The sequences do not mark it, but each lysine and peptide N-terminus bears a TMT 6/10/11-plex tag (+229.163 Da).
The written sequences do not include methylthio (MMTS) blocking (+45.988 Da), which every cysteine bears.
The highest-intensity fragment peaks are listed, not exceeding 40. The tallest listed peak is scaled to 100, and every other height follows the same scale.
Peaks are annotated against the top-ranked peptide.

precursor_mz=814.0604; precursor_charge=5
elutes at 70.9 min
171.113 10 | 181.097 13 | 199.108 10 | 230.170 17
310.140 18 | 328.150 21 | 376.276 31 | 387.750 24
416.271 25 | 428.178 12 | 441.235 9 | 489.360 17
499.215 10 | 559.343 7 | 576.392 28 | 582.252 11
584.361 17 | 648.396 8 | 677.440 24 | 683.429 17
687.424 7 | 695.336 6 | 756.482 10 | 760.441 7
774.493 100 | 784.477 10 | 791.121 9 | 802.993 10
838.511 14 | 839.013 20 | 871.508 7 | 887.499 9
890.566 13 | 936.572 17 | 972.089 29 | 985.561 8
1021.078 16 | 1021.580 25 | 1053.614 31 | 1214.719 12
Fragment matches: 376.276 = y(1) +K; 489.360 = y(2) +L; 576.392 = y(3) +S; 677.440 = y(4) +T; 774.493 = y(5) +P; 387.750 = y(5)++; 1214.719 = y(9); 416.271 = b(2) +SV; 584.361 = b(4) +PA; 683.429 = b(5) +V; 784.477 = b(6) +T; 871.508 = b(7) +S; 887.499 = b(13)++; 985.561 = b(15)++ +PV; 1021.078 = b(16)++ +A; 756.482 = y(5)-H2O; 648.396 = y(10)-H2O++; 1053.614 = b(9)-H3PO4; 802.993 = b(12)-H3PO4++; 838.511 = b(13)-H3PO4++; 936.572 = b(15)-H3PO4++; 972.089 = b(16)-H3PO4++; 171.113 = AV internal; 181.097 = PT-H2O internal; 199.108 = PT internal; 310.140 = PTE-H2O internal; 328.150 = PTE internal; 428.178 = PSNE internal; 441.235 = PTEI internal; 499.215 = PSNEA internal; 230.170 = intact tag; 839.013 = b(13)-H3PO4++ iso1; 1021.580 = b(16)++ iso1
Potential peptides: {"SVPAVTSLS(ph)PPKAPVAPSNEATIVPTEIPTSLK": "near certain, 98%"}
Elemental formula: C172[13C]12H309N39[15N]3O57P
Calculated monoisotopic mass: 4065.2623 Da
Precursor mass error: +0.8 ppm
Bond coverage: 14 of 32
Protein match: Nascent polypeptide-associated complex subunit alpha, muscle-specific form (Naca, P70670)
Position in protein: 843-875
Precursor neutral mass: 4065.266 Da

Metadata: The specimen is from Mus musculus. Sample details: strain: C57BL/6J; material: quadriceps muscle; extract: TiO2 phosphopeptide enrichment (acetyl-lysine flow-through); sex: male; mixed groups: young, aged, aged + Corylin, pooled reference. The digest was prepared with trypsin. The mass spectrometer was Orbitrap Fusion Lumos.